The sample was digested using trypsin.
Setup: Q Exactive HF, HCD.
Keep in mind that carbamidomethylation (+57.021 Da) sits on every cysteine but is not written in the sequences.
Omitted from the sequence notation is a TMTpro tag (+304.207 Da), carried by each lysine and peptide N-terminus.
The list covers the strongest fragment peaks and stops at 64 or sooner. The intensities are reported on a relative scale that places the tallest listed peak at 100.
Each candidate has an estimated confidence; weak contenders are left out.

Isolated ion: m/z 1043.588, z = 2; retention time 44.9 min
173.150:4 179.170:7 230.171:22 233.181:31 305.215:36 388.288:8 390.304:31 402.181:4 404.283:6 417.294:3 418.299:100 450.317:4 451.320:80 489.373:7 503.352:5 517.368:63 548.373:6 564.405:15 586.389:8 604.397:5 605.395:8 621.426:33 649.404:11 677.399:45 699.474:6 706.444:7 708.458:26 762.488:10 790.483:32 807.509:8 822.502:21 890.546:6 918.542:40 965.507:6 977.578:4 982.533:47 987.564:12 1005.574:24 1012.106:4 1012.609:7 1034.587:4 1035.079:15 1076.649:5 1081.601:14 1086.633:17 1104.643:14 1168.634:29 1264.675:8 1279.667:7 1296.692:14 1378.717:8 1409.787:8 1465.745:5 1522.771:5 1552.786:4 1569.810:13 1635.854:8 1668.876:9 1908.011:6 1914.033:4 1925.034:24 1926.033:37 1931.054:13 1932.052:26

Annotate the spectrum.
* 418.299 = b1
* 451.320 = y1
* 517.368 = b2
* 982.533 = y6
* 677.399 = b3
* 918.542 = b5
* 305.215 = tag ion
* 621.426 = y3
* 790.483 = b4
* 390.304 = a1
* 1168.634 = y8
* 708.458 = y4
* 1005.574 = b6
* 822.502 = y5
* 1086.633 = b7-H2O
* 1035.079 = precursor-NH3++
* 564.405 = y2
* 1296.692 = y9
* 1081.601 = y7
* 1104.643 = b7
* 1569.810 = y11
* 987.564 = b6-H2O
* 649.404 = a3
* 762.488 = a4
* 1668.876 = y12
* 1378.717 = b9
* 1264.675 = b8
* 1409.787 = y10
* 1635.854 = b12
* 489.373 = a2
* 1279.667 = y9-NH3
* 890.546 = a5
* 965.507 = y6-NH3
* 1076.649 = a7
* 1465.745 = b10
* 1522.771 = b11
* 604.397 = y3-NH3
* 402.181 = CLQ internal
* 1034.587 = precursor-H2O++
* 977.578 = a6
* 1552.786 = y11-NH3

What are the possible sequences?
LVCLQSVCNSGLK
Certainty: firm, 99%
Competing matches: none found

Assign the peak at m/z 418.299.
What appears at m/z 418.299 is b1, namely the first residue (L), charge 1+.

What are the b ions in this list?
b1, b2, b3, b4, b5, b6, b7, b8, b9, b10, b11 and b12.

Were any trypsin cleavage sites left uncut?
Zero.

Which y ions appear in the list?
y1, y2, y3, y4, y5, y6, y7, y8, y9, y10, y11 and y12.